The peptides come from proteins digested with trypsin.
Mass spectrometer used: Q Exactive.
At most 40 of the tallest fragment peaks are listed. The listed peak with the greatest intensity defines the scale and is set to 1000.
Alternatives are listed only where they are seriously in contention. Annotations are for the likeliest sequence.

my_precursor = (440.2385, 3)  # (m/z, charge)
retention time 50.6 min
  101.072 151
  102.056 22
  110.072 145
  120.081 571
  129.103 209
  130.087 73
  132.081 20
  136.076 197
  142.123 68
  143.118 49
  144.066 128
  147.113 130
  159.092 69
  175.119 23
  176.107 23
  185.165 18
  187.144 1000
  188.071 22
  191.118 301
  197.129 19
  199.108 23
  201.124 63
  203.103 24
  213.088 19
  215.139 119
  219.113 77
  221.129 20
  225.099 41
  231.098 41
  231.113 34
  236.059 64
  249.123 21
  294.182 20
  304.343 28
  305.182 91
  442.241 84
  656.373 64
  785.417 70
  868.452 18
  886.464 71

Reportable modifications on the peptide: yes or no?
Modifications to report: none.

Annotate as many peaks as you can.
y(1) 147.11
y(3) 305.18
y(4) 442.24
y(6) 656.37
y(7) 785.42
y(8) 886.46
b(2) 215.14
y(1)-H2O 129.10
y(1)-NH3 130.09
y(2)-NH3 201.12
y(8)-H2O 868.45
b(2)-H2O 197.13
a(2) 187.14
int(AF-CO) 191.12
int(TE-CO) 203.10
int(TE-H2O) 213.09
int(AF) 219.11
int(FT-CO) 221.13
int(HS) 225.10
int(TE) 231.10
int(FT-H2O) 231.11
int(FT) 249.12
imm E 102.06
imm H 110.07
imm F 120.08

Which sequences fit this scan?
TIAFTETIHSAK
Reliability: 99%

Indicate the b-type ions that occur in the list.
b2.

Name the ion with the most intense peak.
The signal at m/z 187.144 is annotated a(2): the first 2 residues (TI), charge 1+, minus CO.

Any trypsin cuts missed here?
No missed sites.

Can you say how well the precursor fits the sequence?
Compared with the calculated m/z (440.2382), the error amounts to +0.6 ppm.